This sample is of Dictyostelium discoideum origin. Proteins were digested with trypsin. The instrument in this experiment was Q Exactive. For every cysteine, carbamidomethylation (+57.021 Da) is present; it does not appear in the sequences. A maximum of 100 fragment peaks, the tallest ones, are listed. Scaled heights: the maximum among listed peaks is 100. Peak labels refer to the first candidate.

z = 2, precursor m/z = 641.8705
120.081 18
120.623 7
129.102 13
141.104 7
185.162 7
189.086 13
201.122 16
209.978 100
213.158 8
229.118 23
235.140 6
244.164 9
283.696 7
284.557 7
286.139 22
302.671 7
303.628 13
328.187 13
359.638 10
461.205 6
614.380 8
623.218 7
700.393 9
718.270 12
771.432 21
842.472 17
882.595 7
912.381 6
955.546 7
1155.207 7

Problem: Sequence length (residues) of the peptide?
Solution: Peptide length = 13 residues.

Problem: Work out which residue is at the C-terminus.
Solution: Lysine, K.

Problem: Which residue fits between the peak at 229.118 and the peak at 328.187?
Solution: The gap equals 99.069 and corresponds to valine (V), which has a residue mass of 99.068.

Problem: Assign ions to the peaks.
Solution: 244.164 (y2) | 700.393 (y7) | 771.432 (y8) | 842.472 (y9) | 955.546 (y10) | 229.118 (b2) | 328.187 (b3) | 129.102 (y1-H2O) | 201.122 (a2)

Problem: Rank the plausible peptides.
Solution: EVVLAAGALNTPK (99%)

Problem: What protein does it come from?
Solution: Choline dehydrogenase (chdh, B0G160), residues 297 to 309.

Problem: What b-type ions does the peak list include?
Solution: b2 and b3.

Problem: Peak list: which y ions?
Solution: y2, y7, y8, y9 and y10.